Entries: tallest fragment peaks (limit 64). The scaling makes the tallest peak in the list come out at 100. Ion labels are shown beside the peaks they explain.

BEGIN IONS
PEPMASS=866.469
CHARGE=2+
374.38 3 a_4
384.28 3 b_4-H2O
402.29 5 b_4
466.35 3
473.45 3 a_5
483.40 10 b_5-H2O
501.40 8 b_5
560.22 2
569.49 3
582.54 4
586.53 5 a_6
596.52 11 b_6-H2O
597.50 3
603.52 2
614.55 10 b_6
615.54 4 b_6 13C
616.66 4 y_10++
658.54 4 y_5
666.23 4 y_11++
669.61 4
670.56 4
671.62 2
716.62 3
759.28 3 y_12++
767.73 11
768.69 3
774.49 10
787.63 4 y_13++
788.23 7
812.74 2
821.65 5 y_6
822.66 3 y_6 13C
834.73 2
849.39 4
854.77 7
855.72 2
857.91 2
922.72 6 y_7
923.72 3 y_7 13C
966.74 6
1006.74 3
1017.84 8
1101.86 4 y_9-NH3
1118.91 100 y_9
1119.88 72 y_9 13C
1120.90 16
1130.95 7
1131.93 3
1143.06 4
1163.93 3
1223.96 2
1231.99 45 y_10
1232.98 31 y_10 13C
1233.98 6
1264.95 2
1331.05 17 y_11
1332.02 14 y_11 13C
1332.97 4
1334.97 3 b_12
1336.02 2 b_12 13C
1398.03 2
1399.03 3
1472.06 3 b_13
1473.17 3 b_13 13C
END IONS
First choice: SAGWVLPVTYFIHNK
Conf.: almost certain
Alternatives: nothing close
Modifications: none | Monoisotopic mass: 1730.9144 Da | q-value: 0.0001 | From protein: Transferrin-like domain-containing protein (SELMODRAFT_4055, D8SR60) | Organism: Selaginella moellendorffii | Neutral mass: 1730.923 Da | Residues whose order the peaks leave open: S1-A2, P7-V8, F11-I12, N14-K15

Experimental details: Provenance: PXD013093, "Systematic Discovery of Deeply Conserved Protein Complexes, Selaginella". Sample source (organism): Selaginella moellendorffii. Enzyme: trypsin. Source instrument: Orbitrap Fusion Lumos. MS2 resolution: low (0.5 m/z tolerance).